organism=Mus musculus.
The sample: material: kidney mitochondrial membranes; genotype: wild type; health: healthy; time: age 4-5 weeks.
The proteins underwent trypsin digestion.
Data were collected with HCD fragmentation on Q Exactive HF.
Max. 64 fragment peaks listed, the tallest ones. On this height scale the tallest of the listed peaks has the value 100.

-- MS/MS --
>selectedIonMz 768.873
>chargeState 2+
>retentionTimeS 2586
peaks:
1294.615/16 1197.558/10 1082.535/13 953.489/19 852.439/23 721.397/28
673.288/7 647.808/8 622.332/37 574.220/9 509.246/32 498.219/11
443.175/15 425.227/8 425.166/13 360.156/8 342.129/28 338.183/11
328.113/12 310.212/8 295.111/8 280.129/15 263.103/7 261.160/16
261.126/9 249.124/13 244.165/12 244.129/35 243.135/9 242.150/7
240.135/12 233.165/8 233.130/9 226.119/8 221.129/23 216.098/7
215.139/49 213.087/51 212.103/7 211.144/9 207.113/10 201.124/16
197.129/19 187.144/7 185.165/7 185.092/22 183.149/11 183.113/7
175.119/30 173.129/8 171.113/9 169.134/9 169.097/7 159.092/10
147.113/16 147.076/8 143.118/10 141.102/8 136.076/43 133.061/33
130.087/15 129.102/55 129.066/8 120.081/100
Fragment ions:
- immonium Y, 136.076
- y_1, 175.119
- a_2, 215.139
- b_2, 243.135
- y_2, 338.183
- int PDE, 342.129
- int PDET, 443.175
- y_4, 509.246
- int PDETM, 574.220
- y_5, 622.332
- y_11++, 647.808
- int PDETMV, 673.288
- y_6, 721.397
- y_7, 852.439
- y_8, 953.489
- y_9, 1082.535
- y_10, 1197.558
- y_11, 1294.615
Top hit: EIPDETMVIGNYR
Chance of being right: 99%
Lower-ranked matches: none in contention
Modifications: none
Formula: C66H105N17O23S
Calculated monoisotopic mass: 1535.7290 Da
Explained intensity: 35%
Bonds covered: 10 of 12